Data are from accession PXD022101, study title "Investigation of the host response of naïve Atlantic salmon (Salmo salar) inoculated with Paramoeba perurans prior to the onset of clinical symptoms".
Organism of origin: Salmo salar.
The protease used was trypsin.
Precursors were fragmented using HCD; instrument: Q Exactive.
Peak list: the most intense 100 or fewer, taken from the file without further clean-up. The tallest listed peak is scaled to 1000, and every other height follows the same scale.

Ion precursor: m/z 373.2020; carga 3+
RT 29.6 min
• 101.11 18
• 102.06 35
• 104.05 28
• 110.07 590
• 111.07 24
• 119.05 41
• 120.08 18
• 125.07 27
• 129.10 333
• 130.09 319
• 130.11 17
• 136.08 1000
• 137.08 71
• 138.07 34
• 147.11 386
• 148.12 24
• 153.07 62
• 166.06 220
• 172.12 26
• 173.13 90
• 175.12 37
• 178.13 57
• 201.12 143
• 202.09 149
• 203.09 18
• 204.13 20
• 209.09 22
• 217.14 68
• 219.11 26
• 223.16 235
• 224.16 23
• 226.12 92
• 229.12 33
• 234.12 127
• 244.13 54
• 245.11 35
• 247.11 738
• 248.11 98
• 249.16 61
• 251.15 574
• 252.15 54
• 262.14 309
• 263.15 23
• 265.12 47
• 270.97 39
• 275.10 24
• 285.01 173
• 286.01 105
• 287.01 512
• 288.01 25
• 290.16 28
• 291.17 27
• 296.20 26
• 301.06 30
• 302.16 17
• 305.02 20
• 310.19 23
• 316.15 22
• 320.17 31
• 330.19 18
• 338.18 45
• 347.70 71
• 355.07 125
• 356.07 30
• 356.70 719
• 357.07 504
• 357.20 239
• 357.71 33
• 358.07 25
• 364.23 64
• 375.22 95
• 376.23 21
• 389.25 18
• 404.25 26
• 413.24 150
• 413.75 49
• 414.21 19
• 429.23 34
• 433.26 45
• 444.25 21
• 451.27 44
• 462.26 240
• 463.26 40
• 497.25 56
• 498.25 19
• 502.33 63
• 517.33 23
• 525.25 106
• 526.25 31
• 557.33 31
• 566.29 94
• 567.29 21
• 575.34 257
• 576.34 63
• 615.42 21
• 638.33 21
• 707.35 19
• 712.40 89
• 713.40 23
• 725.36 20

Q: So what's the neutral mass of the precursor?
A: 1116.584 Da, from (m/z − 1.00728) × 3.

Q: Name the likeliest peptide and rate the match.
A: EYIHLSLDK
Confidence in the match: secure

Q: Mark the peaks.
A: 136.08 immonium Y; 356.70 y6++; 110.07 immonium H; 251.15 internal-IH; 147.11 y1; 129.10 y1-H2O; 130.09 y1-NH3; 262.14 y2; 575.34 y5; 462.26 y4; 357.20 y6++ M+1; 223.16 internal-IH-CO; 413.24 y7++; 201.12 internal-LS; 525.25 b4-H2O; 375.22 y3; 173.13 internal-LS-CO; 712.40 y6; 137.08 immonium Y M+1; 347.70 y6-H2O++; 364.23 internal-IHL; 576.34 y5 M+1; 252.15 internal-IH M+1; 244.13 y2-H2O; 413.75 y7++ M+1; 265.12 a2; 338.18 internal-HLS; 451.27 internal-IHLS; 463.26 y4 M+1; 245.11 y2-NH3; 102.06 a1; 429.23 internal-LSLD; 357.71 y6++ M+2; 229.12 internal-LD; 320.17 internal-HLS-H2O; 557.33 y5-H2O; 526.25 b4-H2O M+1; 111.07 immonium H M+1; 148.12 y1 M+1; 275.10 b2-H2O; 713.40 y6 M+1; 224.16 internal-IH-CO M+1; 263.15 y2 M+1; 316.15 internal-SLD; 376.23 y3 M+1; 444.25 y4-H2O; 638.33 b5-H2O; 725.36 b6-H2O; 414.21 internal-YIH; 101.11 immonium K; 330.19 y8+++; 130.11 y1-H2O M+1